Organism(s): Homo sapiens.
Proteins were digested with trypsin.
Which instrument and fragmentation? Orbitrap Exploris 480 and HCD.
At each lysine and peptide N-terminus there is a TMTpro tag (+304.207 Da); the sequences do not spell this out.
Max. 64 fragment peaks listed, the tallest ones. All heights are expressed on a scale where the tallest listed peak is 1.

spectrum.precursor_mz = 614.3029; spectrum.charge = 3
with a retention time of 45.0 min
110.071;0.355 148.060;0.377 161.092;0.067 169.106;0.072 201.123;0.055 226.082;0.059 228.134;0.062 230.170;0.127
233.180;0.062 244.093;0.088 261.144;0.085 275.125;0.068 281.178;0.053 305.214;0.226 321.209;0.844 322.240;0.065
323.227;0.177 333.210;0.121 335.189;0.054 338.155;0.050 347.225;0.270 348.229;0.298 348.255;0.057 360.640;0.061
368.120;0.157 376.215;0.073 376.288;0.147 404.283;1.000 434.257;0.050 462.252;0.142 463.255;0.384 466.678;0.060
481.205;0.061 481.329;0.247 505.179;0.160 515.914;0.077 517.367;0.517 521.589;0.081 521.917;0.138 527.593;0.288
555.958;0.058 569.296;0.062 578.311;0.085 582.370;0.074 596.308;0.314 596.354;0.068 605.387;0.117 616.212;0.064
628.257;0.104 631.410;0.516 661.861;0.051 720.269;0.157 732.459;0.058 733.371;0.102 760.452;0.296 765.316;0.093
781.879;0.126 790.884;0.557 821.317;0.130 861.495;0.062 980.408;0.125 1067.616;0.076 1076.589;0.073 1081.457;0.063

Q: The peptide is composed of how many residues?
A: Its length is 13 residues.

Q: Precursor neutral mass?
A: The expression (m/z − 1.00728) × 3 evaluates to 1839.887 Da.

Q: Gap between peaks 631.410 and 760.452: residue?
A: The observed gap, 129.042, agrees with the residue mass of glutamate (E), 129.043.

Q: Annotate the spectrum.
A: y1 148.06 | y2 261.14 | y5 628.26 | y6 765.32 | y8 980.41 | y9 1081.46 | b1 404.28 | b2 517.37 | b3 631.41 | b4 760.45 | b5 861.50 | b7 1076.59 | b10 2+ 733.37 | b11 2+ 790.88 | b11-H2O 2+ 781.88 | a1 376.29 | a4 732.46 | int. NE-H2O 226.08 | int. IN 228.13 | int. NE 244.09 | int. HH 275.13 | int. HDD 368.12 | int. HDDL 481.21 | int. HHDD 505.18 | imm. H 110.07 | whole tag 305.21

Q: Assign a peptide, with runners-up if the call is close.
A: VINETSQHHDDLE
Probability correct: 99%

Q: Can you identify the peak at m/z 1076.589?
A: The peak at m/z 1076.589 is the ion b7, which here means the first 7 residues (VINETSQ), charge 1+.

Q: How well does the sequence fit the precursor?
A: -3.0 ppm, based on a calculated m/z of 614.3047.

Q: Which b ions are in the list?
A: b1, b2, b3, b4, b5, b7, b10 and b11.